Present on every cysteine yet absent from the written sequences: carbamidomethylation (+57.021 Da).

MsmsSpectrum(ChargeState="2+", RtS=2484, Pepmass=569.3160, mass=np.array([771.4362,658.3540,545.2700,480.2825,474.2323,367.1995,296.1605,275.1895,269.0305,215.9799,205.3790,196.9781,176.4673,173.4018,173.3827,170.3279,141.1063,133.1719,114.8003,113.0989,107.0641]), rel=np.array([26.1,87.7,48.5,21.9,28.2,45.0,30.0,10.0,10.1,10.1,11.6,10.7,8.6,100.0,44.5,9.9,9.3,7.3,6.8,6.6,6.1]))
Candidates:
  (pyro)-QLAAILASPDR: confident
Elemental formula: C50H84N14O16
Calculated monoisotopic mass: 1136.6190 Da
Error: -1.3 ppm
Cleavages seen: 5 of 10
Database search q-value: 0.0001
Measured neutral mass: 1136.617 Da
Order not shown by the fragments: Q1-A3, S8-R11
Peaks accounted for: {"y4": 474.2323, "y5": 545.2700, "y6": 658.3540, "y7": 771.4362, "b3": 296.1605, "b4": 367.1995, "b5": 480.2825}

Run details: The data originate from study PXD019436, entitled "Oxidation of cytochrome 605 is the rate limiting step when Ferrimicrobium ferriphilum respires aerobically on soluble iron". The sample was taken from Ferrimicrobium acidiphilum DSM 19497. The sample: run type: fraction series; strain: DSM 19497; material: cells; fraction: basic reverse phase fraction 11. The proteins had been digested by trypsin. Spectra were acquired by HCD fragmentation; the instrument was Orbitrap Fusion.